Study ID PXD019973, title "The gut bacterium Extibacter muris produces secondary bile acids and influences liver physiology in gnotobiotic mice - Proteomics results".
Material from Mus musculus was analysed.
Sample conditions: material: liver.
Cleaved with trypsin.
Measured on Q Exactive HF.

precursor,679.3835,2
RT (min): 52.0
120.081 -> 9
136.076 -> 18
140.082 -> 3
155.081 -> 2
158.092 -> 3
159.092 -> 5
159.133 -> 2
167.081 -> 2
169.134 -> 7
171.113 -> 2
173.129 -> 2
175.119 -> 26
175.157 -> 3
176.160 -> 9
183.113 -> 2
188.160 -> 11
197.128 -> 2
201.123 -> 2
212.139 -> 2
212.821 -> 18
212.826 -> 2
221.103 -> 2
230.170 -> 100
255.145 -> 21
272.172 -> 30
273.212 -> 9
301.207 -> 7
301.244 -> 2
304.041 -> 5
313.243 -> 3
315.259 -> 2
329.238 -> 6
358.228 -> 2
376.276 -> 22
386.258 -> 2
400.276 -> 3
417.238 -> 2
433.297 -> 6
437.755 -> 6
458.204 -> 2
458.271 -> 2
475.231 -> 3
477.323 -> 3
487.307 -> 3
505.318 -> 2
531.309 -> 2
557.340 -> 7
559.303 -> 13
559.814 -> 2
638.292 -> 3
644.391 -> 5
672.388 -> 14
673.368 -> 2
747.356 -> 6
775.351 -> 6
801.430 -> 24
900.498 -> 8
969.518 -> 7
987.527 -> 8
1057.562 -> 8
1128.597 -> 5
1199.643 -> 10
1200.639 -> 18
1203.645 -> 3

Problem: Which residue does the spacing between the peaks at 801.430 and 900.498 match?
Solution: The difference is 99.068, which corresponds to valine (V), residue mass 99.068.

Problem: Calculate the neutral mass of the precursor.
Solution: It is 1356.752 Da, since (m/z − 1.00728) × 2 gives that value.

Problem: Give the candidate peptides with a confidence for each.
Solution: (+229.16)-AGGGSIEVSVPR, 99%

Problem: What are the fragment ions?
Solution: y1+ 175.119; y2+ 272.172; y4+ 458.271; y5+ 557.340; y11+ 1057.562; b1+ 301.207; b2+ 358.228; b5+ 559.303; b6+ 672.388; b7+ 801.430; b8+ 900.498; b9+ 987.527; y1-NH3+ 158.092; y2-NH3+ 255.145; b9-H2O+ 969.518; a1+ 273.212; a5+ 531.309; a6+ 644.391; whole tag 230.170